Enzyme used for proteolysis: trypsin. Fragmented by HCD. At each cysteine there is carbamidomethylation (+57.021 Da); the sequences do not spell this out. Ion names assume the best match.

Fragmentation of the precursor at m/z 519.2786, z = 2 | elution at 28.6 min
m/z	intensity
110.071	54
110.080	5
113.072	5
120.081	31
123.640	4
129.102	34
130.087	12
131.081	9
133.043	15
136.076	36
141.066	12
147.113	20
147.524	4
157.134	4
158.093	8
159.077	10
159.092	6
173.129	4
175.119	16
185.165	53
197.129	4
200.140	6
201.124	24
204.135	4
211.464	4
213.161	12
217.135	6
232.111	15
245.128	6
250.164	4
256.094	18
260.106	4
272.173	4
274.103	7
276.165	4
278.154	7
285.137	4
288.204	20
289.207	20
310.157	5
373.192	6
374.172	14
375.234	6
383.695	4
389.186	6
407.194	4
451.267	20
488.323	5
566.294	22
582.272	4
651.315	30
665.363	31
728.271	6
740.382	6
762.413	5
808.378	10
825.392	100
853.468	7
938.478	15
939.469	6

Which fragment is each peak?
133.043: imm(C(cam))
136.076: imm(Y)
158.093: y1-NH3+
175.119: y1+
185.165: a2+
213.161: b2+
232.111: CV-CO internal
260.106: CV internal
288.204: y2+
373.192: b3+
451.267: y3+
566.294: y4+
665.363: y5+
825.392: y6+
938.478: y7+

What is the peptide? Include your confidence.
VLCVDYLR
Posterior probability: 99%

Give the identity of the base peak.
The identity of the m/z 825.392 peak is y6+: the last 6 residues (CVDYLR), charge 1+.